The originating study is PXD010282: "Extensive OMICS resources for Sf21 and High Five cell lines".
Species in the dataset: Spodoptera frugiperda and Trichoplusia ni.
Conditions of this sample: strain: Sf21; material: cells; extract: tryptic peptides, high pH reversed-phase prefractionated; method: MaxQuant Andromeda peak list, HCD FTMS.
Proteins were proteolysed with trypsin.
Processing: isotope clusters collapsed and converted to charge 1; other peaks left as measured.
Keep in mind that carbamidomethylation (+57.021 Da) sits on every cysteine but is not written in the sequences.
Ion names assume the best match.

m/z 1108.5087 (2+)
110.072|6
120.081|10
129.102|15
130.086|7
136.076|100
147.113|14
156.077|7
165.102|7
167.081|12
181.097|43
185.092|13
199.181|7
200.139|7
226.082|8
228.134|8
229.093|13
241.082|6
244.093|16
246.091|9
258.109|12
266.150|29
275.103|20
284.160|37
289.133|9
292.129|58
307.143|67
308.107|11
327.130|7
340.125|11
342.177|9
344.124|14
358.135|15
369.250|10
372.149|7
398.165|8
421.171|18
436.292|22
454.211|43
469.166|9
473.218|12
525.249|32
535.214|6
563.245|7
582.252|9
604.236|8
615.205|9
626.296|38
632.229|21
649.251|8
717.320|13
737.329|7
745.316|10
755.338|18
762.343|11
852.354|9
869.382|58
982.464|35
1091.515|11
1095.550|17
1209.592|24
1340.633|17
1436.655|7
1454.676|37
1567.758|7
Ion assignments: 147.113 y1 | 307.143 y2 | 454.211 y3 | 525.249 y4 | 626.296 y5 | 755.338 y6 | 869.382 y7 | 982.464 y8 | 1095.550 y9 | 1209.592 y10 | 1340.633 y11 | 1454.676 y12 | 1567.758 y13 | 292.129 b2 | 421.171 b3 | 535.214 b4 | 649.251 b5 | 762.343 b6 | 129.102 y1-H2O | 130.086 y1-NH3 | 289.133 y2-H2O | 737.329 y6-H2O | 852.354 y7-NH3 | 1436.655 y12-H2O | 275.103 b2-NH3 | 632.229 b5-NH3 | 745.316 b6-NH3 | 200.139 internal NI-CO | 226.082 internal EN-H2O | 228.134 internal NI | 229.093 internal NN | 244.093 internal EN | 246.091 internal NM | 258.109 internal QE | 308.107 internal FC | 340.125 internal ENN-H2O | 342.177 internal NNI | 358.135 internal ENN | 372.149 internal QEN | 473.218 internal NINM | 120.081 imm. F | 136.076 imm. Y
Suggested sequence: YQENNINMNLINETAFCK, 0.99
Calculated monoisotopic mass: 2215.0038 Da | Precursor mass error: -0.4 ppm | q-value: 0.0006 | Observed mass: 2215.003 Da | Order taken from the database: Y1-Q2